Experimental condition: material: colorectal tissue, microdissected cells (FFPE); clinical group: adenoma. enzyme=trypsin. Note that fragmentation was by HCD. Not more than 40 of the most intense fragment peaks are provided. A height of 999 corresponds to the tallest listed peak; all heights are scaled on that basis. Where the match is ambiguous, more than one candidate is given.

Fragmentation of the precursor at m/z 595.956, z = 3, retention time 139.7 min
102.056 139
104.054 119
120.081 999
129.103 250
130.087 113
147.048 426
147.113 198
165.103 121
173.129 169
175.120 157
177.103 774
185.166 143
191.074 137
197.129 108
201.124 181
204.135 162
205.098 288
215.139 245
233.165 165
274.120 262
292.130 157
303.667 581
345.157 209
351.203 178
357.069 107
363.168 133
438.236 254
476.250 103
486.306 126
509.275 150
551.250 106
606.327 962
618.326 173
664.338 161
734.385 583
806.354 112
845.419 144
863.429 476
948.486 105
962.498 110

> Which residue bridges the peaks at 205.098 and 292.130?
A residue mass of 87.032, that of serine (S), matches the observed gap of 87.032.

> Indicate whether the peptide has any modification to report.
Yes. To report: carbamidomethylation on C7.

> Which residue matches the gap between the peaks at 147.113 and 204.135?
A gap of 57.022 fits glycine (G), residue mass 57.021.

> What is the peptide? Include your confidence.
GFSAISC[Carbamidomethyl]TVEGAPASFGK
Chance of being right: 99%

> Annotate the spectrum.
- immonium F, 120.081
- y6, 606.327
- a2, 177.103
- y8, 734.385
- y6++, 303.667
- y9, 863.429
- b2, 205.098
- b3-H2O, 274.120
- y4, 438.236
- y1-H2O, 129.103
- b4-H2O, 345.157
- y1, 147.113
- internal-IS, 201.124
- y3, 351.203
- internal-IS-CO, 173.129
- y2, 204.135
- b3, 292.130
- y5, 509.275
- y9-H2O, 845.419
- immonium E, 102.056
- b4, 363.168
- y1-NH3, 130.087
- b8-H2O, 806.354
- y10, 962.498
- b5, 476.250

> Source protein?
Multivesicular body subunit 12A (MVB12A, Q96EY5), residues 27 to 44.

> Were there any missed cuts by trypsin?
Count: 0.

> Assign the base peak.
The ion immonium F gives the peak at m/z 120.081; it corresponds to the immonium ion of phenylalanine.

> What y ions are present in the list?
y1, y2, y3, y4, y5, y6, y8, y9 and y10.